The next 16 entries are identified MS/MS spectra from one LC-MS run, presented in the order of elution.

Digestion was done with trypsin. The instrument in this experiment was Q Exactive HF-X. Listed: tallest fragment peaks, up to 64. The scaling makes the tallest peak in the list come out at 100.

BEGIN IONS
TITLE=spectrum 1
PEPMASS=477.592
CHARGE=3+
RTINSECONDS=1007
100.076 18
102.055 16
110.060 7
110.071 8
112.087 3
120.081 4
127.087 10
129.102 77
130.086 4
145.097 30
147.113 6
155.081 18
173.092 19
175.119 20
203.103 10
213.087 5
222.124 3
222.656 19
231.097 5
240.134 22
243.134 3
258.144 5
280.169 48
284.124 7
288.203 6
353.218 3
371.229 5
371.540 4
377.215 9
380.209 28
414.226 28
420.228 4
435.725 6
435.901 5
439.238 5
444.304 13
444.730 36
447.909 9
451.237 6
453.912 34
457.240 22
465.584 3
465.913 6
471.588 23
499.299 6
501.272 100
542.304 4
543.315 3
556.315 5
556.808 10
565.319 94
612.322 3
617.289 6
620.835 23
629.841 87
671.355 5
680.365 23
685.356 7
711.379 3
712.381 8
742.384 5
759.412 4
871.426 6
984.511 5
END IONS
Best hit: ATEKLEAEDRLR
Confidence: 99%
Peak identities: 102.055 E immonium | 112.087 R-NH3 immonium | 145.097 a2 | 155.081 b2-H2O | 173.092 b2 | 175.119 y1 | 203.103 TE-CO internal | 213.087 TE-H2O internal | 222.656 y3^2 | 231.097 TE internal | 240.134 EK-H2O internal | 243.134 LE internal | 258.144 EK internal | 280.169 y4^2 | 284.124 b3-H2O | 288.203 y2 | 353.218 EKL-H2O internal | 371.229 EKL internal | 377.215 y9^3 | 380.209 y6^2 | 420.228 y10^3 | 435.725 y7-H2O^2 | 444.304 y3 | 444.730 y7^2 | 453.912 y11^3 | 471.588 parent-H2O^3 | 501.272 y8^2 | 542.304 y4-NH3 | 543.315 b5 | 556.315 y9-H2O^2 | 556.808 y9-NH3^2 | 565.319 y9^2 | 620.835 y10-H2O^2 | 629.841 y10^2 | 680.365 y11^2 | 742.384 y6-NH3 | 759.412 y6 | 871.426 y7-NH3 | 984.511 y8-NH3

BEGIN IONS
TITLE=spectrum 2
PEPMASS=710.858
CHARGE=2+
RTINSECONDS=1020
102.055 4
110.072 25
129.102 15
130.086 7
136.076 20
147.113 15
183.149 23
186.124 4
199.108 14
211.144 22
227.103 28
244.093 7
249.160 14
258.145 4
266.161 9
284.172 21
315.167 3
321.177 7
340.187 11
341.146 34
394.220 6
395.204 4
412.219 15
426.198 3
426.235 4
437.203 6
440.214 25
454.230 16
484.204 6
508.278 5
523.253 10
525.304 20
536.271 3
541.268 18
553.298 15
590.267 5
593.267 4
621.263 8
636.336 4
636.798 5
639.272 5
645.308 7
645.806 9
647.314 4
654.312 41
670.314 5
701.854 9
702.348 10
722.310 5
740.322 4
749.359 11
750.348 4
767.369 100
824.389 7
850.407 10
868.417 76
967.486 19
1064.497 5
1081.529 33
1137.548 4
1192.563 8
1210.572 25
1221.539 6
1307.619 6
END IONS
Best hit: LPENVTPEEQHK
Confidence: 99%
Peak identities: 102.055 E immonium | 110.072 H immonium | 129.102 y1-H2O | 130.086 y1-NH3 | 147.113 y1 | 183.149 a2 | 199.108 TP internal | 211.144 b2 | 227.103 PE internal | 244.093 EN internal | 266.161 y2-H2O | 284.172 y2 | 315.167 NVT internal | 340.187 b3 | 341.146 PEN internal | 394.220 y3-H2O | 395.204 y3-NH3 | 412.219 NVTP internal | 426.198 y7-NH3^2 | 426.235 a4 | 437.203 b4-NH3 | 440.214 PENV internal | 454.230 b4 | 484.204 PEEQ internal | 525.304 a5 | 536.271 b5-NH3 | 541.268 y4 | 553.298 b5 | 621.263 PEEQH internal | 636.336 b6-H2O | 645.308 y11-H2O^2 | 645.806 y11-NH3^2 | 654.312 y11^2 | 670.314 y5 | 701.854 parent-H2O^2 | 702.348 parent-NH3^2 | 749.359 y6-H2O | 750.348 y6-NH3 | 767.369 y6 | 850.407 y7-H2O | 868.417 y7 | 967.486 y8 | 1064.497 y9-NH3 | 1081.529 y9 | 1137.548 b10 | 1192.563 y10-H2O | 1210.572 y10 | 1307.619 y11

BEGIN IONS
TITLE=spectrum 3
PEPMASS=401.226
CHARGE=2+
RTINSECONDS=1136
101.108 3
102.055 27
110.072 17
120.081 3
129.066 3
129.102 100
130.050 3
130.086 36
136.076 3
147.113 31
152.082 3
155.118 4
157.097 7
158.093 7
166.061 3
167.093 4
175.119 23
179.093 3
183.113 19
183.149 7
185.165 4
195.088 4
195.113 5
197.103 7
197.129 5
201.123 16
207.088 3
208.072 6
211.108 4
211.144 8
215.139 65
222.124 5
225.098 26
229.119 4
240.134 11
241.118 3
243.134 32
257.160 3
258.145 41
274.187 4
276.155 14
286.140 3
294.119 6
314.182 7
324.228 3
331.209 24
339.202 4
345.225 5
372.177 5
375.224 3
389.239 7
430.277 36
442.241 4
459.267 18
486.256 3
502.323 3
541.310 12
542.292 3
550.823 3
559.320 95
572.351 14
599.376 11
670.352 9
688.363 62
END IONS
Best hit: LEEVGVR
Confidence: 95%
Peak identities: 102.055 E immonium | 129.102 VG-CO internal | 157.097 VG internal | 158.093 y1-NH3 | 175.119 y1 | 201.123 EV-CO internal | 211.108 EV-H2O internal | 215.139 a2 | 229.119 EV internal | 243.134 b2 | 257.160 y2-NH3 | 274.187 y2 | 286.140 EVG internal | 314.182 y3-NH3 | 331.209 y3 | 372.177 b3 | 430.277 y4 | 541.310 y5-H2O | 542.292 y5-NH3 | 559.320 y5 | 670.352 y6-H2O | 688.363 y6

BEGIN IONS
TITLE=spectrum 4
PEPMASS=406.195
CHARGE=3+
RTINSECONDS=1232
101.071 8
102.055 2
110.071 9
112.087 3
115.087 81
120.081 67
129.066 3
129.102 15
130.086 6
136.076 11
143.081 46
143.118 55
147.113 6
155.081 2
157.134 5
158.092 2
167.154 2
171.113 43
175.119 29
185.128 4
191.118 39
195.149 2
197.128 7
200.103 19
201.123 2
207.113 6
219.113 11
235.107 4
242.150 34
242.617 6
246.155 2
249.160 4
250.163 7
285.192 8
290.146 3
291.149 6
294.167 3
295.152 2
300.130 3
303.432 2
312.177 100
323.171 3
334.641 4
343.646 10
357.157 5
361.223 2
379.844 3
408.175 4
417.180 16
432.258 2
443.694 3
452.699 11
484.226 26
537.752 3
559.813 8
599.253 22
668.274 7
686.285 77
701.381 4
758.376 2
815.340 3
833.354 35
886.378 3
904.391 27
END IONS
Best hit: AAGLAFSDGDHR
Confidence: 99%
Peak identities: 101.071 AG-CO internal | 110.071 H immonium | 112.087 R-NH3 immonium | 115.087 a2 | 120.081 F immonium | 129.066 AG internal | 143.081 b2 | 143.118 GL-CO internal | 157.134 LA-CO internal | 158.092 y1-NH3 | 171.113 GL internal | 175.119 y1 | 185.128 LA internal | 191.118 AF-CO internal | 200.103 b3 | 207.113 FS-CO internal | 219.113 AF internal | 235.107 FS internal | 242.150 AGL internal | 242.617 y4^2 | 294.167 y2-H2O | 295.152 y2-NH3 | 300.130 y5^2 | 312.177 y2 | 334.641 y6-H2O^2 | 343.646 y6^2 | 408.175 y7-H2O^2 | 417.180 y7^2 | 443.694 y8-H2O^2 | 452.699 y8^2 | 484.226 y4 | 537.752 y10^2 | 599.253 y5 | 668.274 y6-H2O | 686.285 y6 | 815.340 y7-H2O | 833.354 y7 | 886.378 y8-H2O | 904.391 y8

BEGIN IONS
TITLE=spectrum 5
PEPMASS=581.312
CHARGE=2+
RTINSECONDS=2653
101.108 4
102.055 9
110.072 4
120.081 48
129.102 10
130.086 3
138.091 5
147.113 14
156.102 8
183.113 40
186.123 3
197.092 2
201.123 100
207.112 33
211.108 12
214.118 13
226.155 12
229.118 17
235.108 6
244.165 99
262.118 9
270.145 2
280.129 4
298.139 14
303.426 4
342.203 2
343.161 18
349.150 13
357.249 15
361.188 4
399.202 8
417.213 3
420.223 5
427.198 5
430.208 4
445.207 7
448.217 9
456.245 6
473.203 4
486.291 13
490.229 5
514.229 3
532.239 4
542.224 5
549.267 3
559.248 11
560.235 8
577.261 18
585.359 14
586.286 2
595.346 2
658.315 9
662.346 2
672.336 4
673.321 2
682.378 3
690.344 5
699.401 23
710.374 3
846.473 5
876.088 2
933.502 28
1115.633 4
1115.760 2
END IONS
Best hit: EVSFNVEIPK
Confidence: 99%
Peak identities: 101.108 K immonium | 102.055 a1 | 120.081 F immonium | 129.102 y1-H2O | 130.086 y1-NH3 | 147.113 y1 | 186.123 NV-CO internal | 201.123 a2 | 207.112 SF-CO internal | 211.108 b2-H2O | 214.118 NV internal | 226.155 y2-H2O | 229.118 b2 | 235.108 SF internal | 244.165 y2 | 262.118 FN internal | 298.139 b3-H2O | 342.203 VEI internal | 343.161 NVE internal | 349.150 SFN internal | 357.249 y3 | 361.188 FNV internal | 445.207 b4-H2O | 448.217 VSFN internal | 456.245 NVEI internal | 486.291 y4 | 490.229 FNVE internal | 549.267 a5 | 559.248 b5-H2O | 560.235 b5-NH3 | 577.261 b5 | 585.359 y5 | 658.315 b6-H2O | 682.378 y6-NH3 | 699.401 y6 | 846.473 y7 | 933.502 y8

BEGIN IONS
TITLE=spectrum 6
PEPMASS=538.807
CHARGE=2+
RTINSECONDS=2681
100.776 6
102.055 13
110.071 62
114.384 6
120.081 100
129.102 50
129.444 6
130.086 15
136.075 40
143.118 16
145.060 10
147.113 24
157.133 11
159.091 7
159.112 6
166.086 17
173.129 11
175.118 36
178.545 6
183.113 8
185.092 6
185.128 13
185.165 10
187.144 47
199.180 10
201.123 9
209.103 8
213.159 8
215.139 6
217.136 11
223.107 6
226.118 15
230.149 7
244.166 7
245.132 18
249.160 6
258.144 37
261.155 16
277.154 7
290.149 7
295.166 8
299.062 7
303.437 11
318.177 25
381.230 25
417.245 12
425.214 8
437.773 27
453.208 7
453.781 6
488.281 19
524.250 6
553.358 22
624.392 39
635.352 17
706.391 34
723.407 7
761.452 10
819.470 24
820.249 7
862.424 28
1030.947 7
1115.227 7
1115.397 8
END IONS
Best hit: SGILAFAVGNK
Confidence: 99%
Peak identities: 120.081 F immonium | 129.102 y1-H2O | 130.086 y1-NH3 | 145.060 b2 | 147.113 y1 | 230.149 a3 | 258.144 b3 | 261.155 y2 | 290.149 AFA internal | 318.177 y3 | 417.245 y4 | 488.281 y5 | 635.352 y6 | 706.391 y7 | 819.470 y8

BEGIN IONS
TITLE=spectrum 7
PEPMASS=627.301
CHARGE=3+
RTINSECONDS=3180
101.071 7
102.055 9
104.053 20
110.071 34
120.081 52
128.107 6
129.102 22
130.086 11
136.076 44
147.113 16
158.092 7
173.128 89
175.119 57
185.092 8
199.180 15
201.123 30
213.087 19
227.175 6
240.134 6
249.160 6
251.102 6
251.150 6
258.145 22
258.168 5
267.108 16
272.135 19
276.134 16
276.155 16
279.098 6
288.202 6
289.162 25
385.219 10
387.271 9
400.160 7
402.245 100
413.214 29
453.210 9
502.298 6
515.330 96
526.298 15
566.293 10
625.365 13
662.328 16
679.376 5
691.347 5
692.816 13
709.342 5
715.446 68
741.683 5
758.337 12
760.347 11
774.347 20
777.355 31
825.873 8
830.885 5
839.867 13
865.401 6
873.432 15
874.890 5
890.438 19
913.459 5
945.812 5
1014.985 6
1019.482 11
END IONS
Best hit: GAFLAASDQELDC[Carbamidomethyl]DVLR
Confidence: 99%
Peak identities: 101.071 a2 | 102.055 E immonium | 120.081 F immonium | 158.092 y1-NH3 | 175.119 y1 | 276.134 b3 | 288.202 y2 | 387.271 y3 | 502.298 y4 | 662.328 y5 | 777.355 y6 | 890.438 y7 | 1019.482 y8

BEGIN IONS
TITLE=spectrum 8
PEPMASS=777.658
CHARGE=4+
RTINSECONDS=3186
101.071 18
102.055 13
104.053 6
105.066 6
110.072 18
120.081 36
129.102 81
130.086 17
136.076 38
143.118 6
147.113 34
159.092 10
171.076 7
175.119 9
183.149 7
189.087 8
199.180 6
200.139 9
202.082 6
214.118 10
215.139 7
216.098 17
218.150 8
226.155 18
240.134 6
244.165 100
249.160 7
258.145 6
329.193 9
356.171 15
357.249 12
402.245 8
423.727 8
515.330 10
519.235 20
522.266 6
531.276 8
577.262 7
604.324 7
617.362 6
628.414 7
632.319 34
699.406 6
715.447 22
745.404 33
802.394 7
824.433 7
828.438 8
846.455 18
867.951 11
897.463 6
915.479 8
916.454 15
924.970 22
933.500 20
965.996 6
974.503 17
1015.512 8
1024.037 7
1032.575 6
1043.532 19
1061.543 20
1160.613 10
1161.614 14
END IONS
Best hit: FAHYIITSQVVNSADTAKEVSFNVEIPK
Confidence: 99%
Peak identities: 101.071 Q immonium | 102.055 E immonium | 110.072 H immonium | 120.081 F immonium | 129.102 y1-H2O | 130.086 y1-NH3 | 136.076 Y immonium | 147.113 y1 | 171.076 TS-H2O internal | 189.087 TS internal | 200.139 AK internal | 202.082 NS internal | 214.118 VN internal | 215.139 IT internal | 216.098 SQ internal | 226.155 y2-H2O | 240.134 KE-H2O internal | 244.165 y2 | 258.145 KE internal | 356.171 b3 | 357.249 y3 | 423.727 b7^2 | 519.235 b4 | 522.266 b9-H2O^2 | 531.276 b9^2 | 604.324 a5 | 632.319 b5 | 699.406 y6 | 745.404 b6 | 824.433 y15^2 | 828.438 b7-H2O | 846.455 b7 | 867.951 y16^2 | 915.479 b8-H2O | 916.454 y17-NH3^2 | 924.970 y17^2 | 965.996 y18-NH3^2 | 974.503 y18^2 | 1024.037 y19^2 | 1032.575 y9 | 1043.532 b9-H2O | 1061.543 b9 | 1160.613 b10 | 1161.614 y10

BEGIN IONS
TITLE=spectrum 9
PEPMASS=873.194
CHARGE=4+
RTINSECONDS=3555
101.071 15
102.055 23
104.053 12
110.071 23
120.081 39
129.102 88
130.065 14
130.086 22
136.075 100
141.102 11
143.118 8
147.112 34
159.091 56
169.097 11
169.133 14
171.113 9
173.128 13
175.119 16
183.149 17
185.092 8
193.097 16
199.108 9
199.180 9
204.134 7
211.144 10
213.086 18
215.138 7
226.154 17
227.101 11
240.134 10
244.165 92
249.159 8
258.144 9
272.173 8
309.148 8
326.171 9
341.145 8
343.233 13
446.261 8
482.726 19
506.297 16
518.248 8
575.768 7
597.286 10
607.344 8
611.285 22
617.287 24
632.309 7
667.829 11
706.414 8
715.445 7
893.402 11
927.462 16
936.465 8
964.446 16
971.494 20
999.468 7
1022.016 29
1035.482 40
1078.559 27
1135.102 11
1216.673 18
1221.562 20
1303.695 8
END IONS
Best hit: APATEAGHSAAAWLLTAQGSGTHSPLYHFLLEGK
Confidence: 90%
Peak identities: 101.071 Q immonium | 102.055 E immonium | 110.071 H immonium | 120.081 F immonium | 129.102 y1-H2O | 130.086 y1-NH3 | 136.075 Y immonium | 141.102 a2 | 147.112 y1 | 159.091 W immonium | 169.097 b2 | 183.149 PL-CO internal | 185.092 SP internal | 204.134 y2 | 211.144 PL internal | 215.138 LT internal | 240.134 b3 | 446.261 y4 | 482.726 b11^2 | 518.248 b12^2 | 611.285 b13^2 | 667.829 b14^2 | 706.414 y6 | 893.402 b10 | 927.462 y17-NH3^2 | 964.446 b11 | 971.494 y18^2 | 1022.016 y19^2 | 1035.482 b12 | 1078.559 y20^2 | 1135.102 y21^2 | 1216.673 y10 | 1221.562 b13 | 1303.695 y11

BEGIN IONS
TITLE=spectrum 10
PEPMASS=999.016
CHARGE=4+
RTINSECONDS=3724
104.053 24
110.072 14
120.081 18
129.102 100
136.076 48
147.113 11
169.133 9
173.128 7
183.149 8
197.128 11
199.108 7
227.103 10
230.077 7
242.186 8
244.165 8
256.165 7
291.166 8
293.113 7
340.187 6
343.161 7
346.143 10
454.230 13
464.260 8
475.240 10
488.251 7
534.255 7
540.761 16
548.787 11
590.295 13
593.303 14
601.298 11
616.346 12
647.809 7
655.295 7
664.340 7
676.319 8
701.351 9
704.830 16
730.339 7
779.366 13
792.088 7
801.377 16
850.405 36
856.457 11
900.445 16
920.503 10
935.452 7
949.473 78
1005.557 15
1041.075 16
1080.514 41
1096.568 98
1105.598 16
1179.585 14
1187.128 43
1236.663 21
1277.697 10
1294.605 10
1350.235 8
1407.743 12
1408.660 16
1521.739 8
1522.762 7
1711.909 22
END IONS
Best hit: AIAAHEADAVMVDGGLVYEAGLKPYNLKPVVAEFYGSK
Confidence: 99%
Peak identities: 104.053 M immonium | 110.072 H immonium | 120.081 F immonium | 129.102 y1-H2O | 136.076 Y immonium | 147.113 y1 | 169.133 PV-CO internal | 197.128 PV internal | 230.077 DGG internal | 242.186 LK internal | 256.165 b3 | 291.166 y3 | 293.113 YE internal | 343.161 DGGL internal | 346.143 MVD internal | 454.230 y4 | 464.260 b5 | 475.240 b10^2 | 488.251 PYNL internal | 540.761 b11^2 | 548.787 y10^2 | 590.295 b12^2 | 593.303 b6 | 601.298 y5 | 616.346 PYNLK internal | 647.809 b13^2 | 664.340 b7 | 676.319 b14^2 | 704.830 b15^2 | 730.339 y6 | 779.366 b8 | 801.377 y7 | 850.405 b9 | 856.457 y15^2 | 900.445 y8 | 920.503 y16^2 | 949.473 b10 | 1005.557 y18^2 | 1041.075 y19^2 | 1080.514 b11 | 1096.568 y10 | 1105.598 y20^2 | 1179.585 b12 | 1187.128 y21^2 | 1236.663 y22^2 | 1294.605 b13 | 1350.235 y25^2 | 1407.743 y26^2 | 1408.660 b15 | 1521.739 b16 | 1711.909 y15

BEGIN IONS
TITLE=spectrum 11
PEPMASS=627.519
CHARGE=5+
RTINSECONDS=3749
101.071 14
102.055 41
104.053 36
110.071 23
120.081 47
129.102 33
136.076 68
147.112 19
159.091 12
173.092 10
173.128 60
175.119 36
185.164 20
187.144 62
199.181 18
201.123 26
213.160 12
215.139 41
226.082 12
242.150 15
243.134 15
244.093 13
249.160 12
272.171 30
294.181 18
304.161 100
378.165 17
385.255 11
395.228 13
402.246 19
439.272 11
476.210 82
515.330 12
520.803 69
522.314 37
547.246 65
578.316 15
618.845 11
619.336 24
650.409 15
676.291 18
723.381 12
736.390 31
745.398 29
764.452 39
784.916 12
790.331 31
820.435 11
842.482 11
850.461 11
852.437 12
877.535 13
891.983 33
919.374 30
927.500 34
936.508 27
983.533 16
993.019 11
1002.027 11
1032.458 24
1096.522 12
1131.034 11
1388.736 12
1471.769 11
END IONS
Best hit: TILQMSLDHHIVTPLTAMVIENEAGDER
Confidence: 99%
Peak identities: 101.071 Q immonium | 102.055 E immonium | 104.053 M immonium | 110.071 H immonium | 173.092 TA internal | 173.128 SL-CO internal | 175.119 y1 | 185.164 IV-CO internal | 187.144 a2 | 201.123 SL internal | 213.160 IV internal | 215.139 b2 | 226.082 EN-H2O internal | 242.150 LQ internal | 243.134 IE internal | 244.093 EN internal | 304.161 y2 | 476.210 y4 | 547.246 y5 | 676.291 y6 | 736.390 b13-H2O^2 | 745.398 b13^2 | 784.916 b14-H2O^2 | 790.331 y7 | 850.461 b15^2 | 891.983 b16-H2O^2 | 919.374 y8 | 927.500 b17-H2O^2 | 936.508 b17^2 | 993.019 b18-H2O^2 | 1002.027 b18^2 | 1032.458 y9 | 1388.736 b12 | 1471.769 b13-H2O

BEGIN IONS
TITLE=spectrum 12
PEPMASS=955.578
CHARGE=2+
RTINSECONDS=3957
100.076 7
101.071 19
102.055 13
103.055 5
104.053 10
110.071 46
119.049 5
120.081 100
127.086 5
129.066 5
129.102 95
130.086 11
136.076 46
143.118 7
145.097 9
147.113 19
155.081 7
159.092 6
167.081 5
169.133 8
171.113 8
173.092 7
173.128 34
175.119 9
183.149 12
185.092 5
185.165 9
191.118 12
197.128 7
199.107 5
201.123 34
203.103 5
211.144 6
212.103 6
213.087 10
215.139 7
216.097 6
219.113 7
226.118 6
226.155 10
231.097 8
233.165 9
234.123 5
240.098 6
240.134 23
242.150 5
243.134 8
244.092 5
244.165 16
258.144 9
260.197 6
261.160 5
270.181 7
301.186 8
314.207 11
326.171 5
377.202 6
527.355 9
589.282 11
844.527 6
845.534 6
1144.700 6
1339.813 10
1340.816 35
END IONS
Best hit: TVIEKPVWLGFLGPIIK
Confidence: 90%
Peak identities: 102.055 E immonium | 120.081 F immonium | 129.102 y1-H2O | 130.086 y1-NH3 | 147.113 y1 | 159.092 W immonium | 173.128 a2 | 201.123 b2 | 260.197 y2 | 314.207 b3 | 527.355 y5 | 844.527 y8 | 1339.813 y12

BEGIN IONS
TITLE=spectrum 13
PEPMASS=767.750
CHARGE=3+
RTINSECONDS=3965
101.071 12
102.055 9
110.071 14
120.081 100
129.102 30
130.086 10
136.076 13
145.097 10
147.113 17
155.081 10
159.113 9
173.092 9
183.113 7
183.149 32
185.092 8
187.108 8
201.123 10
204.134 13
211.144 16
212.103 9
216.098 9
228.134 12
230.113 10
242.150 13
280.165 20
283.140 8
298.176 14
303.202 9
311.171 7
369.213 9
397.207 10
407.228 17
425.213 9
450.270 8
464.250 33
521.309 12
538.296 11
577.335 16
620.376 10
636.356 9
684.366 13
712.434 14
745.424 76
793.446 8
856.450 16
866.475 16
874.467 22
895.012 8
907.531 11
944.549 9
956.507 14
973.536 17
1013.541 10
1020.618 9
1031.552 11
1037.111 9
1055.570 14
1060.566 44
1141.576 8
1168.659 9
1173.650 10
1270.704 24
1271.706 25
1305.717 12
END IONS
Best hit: LQGGLSQLSFPLSVEPALGPYK
Confidence: 90%
Peak identities: 101.071 Q immonium | 102.055 E immonium | 120.081 F immonium | 129.102 y1-H2O | 130.086 y1-NH3 | 136.076 Y immonium | 147.113 y1 | 155.081 GP internal | 159.113 SV-CO internal | 183.113 LS-H2O internal | 183.149 PL-CO internal | 187.108 SV internal | 201.123 LS internal | 211.144 PL internal | 216.098 SQ internal | 228.134 GGL internal | 242.150 b2 | 280.165 PLS-H2O internal | 298.176 PLS internal | 397.207 VEPA internal | 407.228 y3 | 464.250 y4 | 538.296 b6-H2O | 577.335 y5 | 684.366 b7 | 745.424 y7 | 856.450 y8-H2O | 866.475 b9-H2O | 874.467 y8 | 956.507 y9-NH3 | 973.536 y9 | 1013.541 b10-H2O | 1031.552 b10 | 1060.566 y10 | 1173.650 y11 | 1270.704 y12 | 1271.706 y12 M+1

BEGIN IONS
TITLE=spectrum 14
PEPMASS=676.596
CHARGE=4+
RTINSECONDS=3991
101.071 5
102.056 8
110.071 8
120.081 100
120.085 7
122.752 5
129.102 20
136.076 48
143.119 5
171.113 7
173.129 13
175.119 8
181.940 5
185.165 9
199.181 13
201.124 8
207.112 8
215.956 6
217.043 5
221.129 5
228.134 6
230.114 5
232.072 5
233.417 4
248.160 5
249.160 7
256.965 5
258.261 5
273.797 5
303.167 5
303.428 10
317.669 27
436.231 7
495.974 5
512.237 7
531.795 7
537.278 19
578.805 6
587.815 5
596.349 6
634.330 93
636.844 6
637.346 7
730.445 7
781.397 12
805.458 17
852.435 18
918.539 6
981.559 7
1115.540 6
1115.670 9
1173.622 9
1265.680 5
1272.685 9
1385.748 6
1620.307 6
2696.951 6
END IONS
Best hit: LLDKFIEDAQVLYSSEAFPTNFR
Confidence: 90%
Peak identities: 101.071 Q immonium | 102.056 E immonium | 120.081 F immonium | 136.076 Y immonium | 175.119 y1 | 199.181 a2 | 228.134 QV internal | 317.669 y5^2 | 436.231 y3 | 537.278 y4 | 634.330 y5 | 636.844 b11^2 | 637.346 b11^2 M+1 | 730.445 b6 | 781.397 y6 | 852.435 y7 | 1173.622 b10 | 1272.685 b11

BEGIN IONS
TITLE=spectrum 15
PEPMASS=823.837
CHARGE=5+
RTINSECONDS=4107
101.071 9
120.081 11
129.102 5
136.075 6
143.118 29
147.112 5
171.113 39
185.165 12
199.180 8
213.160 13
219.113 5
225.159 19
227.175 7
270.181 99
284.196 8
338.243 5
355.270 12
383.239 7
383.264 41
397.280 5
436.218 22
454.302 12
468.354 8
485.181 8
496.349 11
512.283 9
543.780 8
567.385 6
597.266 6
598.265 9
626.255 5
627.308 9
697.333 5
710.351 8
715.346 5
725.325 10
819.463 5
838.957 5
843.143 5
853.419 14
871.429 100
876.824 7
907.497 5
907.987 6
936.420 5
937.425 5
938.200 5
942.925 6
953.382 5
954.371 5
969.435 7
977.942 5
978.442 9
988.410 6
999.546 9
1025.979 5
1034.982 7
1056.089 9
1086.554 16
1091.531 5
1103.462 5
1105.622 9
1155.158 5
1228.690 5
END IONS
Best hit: EMQGGLVGSDETVALTAFVVIALHHGLAVLPDKNSEQLR
Confidence: 90%
Peak identities: 101.071 Q immonium | 120.081 F immonium | 485.181 b5-H2O | 543.780 y9^2 | 598.265 b6-H2O | 697.333 b7-H2O | 715.346 b7 | 819.463 y22^3 | 838.957 y15^2 | 843.143 y23^3 | 876.824 y24^3 | 938.200 y26^3 | 999.546 y18^2 | 1056.089 y19^2 | 1086.554 y9 | 1103.462 b11 | 1105.622 y20^2 | 1155.158 y21^2 | 1228.690 y22^2

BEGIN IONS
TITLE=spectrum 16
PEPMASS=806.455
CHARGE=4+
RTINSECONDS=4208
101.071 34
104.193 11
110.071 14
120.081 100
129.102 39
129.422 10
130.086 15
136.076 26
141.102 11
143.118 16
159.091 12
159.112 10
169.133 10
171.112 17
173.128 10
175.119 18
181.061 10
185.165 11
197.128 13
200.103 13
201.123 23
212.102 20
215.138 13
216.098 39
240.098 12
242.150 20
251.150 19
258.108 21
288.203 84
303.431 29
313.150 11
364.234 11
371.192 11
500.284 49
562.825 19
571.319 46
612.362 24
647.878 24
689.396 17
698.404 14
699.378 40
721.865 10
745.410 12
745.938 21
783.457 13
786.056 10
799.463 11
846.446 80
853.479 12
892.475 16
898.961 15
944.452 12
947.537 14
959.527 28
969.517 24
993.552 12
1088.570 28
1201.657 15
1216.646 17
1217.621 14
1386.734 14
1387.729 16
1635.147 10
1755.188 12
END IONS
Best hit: LHLKYQLDLVATLSQLGLQELFQAPDLR
Confidence: 99%
Peak identities: 101.071 Q immonium | 110.071 H immonium | 120.081 F immonium | 136.076 Y immonium | 143.118 VA-CO internal | 171.112 VA internal | 173.128 LS-CO internal | 175.119 y1 | 197.128 TL-H2O internal | 200.103 QA internal | 201.123 LS internal | 215.138 TL internal | 216.098 SQ internal | 240.098 QE-H2O internal | 242.150 QL internal | 251.150 b2 | 258.108 QE internal | 288.203 y2 | 364.234 b3 | 371.192 LQE internal | 500.284 y4 | 562.825 b9^2 | 571.319 y5 | 612.362 b10^2 | 647.878 b11^2 | 689.396 b12-H2O^2 | 698.404 b12^2 | 699.378 y6 | 745.938 b13-H2O^2 | 783.457 b6 | 846.446 y7 | 853.479 b15-H2O^2 | 947.537 b17^2 | 959.527 y8 | 993.552 b8-H2O | 1088.570 y9 | 1386.734 y12 | 1387.729 y12 M+1